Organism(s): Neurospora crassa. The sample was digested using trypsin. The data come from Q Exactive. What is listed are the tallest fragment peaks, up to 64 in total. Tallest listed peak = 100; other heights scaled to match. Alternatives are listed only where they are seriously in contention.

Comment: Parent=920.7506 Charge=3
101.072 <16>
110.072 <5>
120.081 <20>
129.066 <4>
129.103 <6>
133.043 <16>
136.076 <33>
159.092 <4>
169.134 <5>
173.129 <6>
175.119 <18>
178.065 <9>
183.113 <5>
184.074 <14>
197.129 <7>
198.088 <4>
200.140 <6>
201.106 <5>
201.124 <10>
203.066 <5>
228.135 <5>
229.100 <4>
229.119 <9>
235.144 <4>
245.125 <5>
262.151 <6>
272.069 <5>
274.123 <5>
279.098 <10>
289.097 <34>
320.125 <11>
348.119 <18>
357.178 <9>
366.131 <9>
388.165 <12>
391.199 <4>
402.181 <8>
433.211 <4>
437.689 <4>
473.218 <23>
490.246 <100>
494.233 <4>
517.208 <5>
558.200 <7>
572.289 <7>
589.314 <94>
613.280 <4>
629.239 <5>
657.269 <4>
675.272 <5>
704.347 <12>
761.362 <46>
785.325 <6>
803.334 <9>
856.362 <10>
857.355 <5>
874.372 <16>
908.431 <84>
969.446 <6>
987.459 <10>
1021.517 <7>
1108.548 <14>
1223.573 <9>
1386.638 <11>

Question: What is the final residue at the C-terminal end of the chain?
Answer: R, that is, arginine.

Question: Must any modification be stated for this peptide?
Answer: Yes, it has carbamidomethylation on C4 and carbamidomethylation on C11.

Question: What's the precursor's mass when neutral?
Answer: By the relation M = (m/z − 1.00728) × 3, M is 2759.230 Da.

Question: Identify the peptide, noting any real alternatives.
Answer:
  VEQC[Carbamidomethyl]GTGAALC[Carbamidomethyl]QVYDSIFGDVPMSR (0.99)

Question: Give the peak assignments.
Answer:
m/z 490.25: y4
m/z 589.31: y5
m/z 908.43: y8
m/z 761.36: y7
m/z 289.10: internal QC[Carbamidomethyl]
m/z 136.08: immonium Y
m/z 473.22: y4-17
m/z 120.08: immonium F
m/z 348.12: internal YDS-18
m/z 175.12: y1
m/z 874.37: b9
m/z 133.04: immonium C(cam)
m/z 101.07: immonium Q
m/z 1108.55: y10
m/z 704.35: y6
m/z 388.17: internal C[Carbamidomethyl]QV
m/z 1386.64: y12
m/z 320.13: internal FGD
m/z 856.36: b9-18
m/z 201.12: a2
m/z 279.10: internal YD
m/z 987.46: b10
m/z 366.13: internal YDS
m/z 803.33: b8
m/z 1223.57: y11
m/z 229.12: b2
m/z 357.18: b3
m/z 402.18: internal LC[Carbamidomethyl]Q
m/z 572.29: y5-17
m/z 1021.52: y9
m/z 197.13: internal VP
m/z 785.33: b8-18
m/z 262.15: y2
m/z 200.14: internal QV-28
m/z 969.45: b10-18
m/z 228.14: internal QV
m/z 201.11: internal PM-28
m/z 245.13: y2-17
m/z 857.36: b9-17
m/z 169.13: internal VP-28
m/z 517.21: b4
m/z 274.12: internal LC[Carbamidomethyl]
m/z 203.07: internal DS
m/z 675.27: b6
m/z 433.21: internal IFGD
m/z 657.27: b6-18
m/z 229.10: internal PM
m/z 391.20: internal QVY
m/z 129.07: internal GA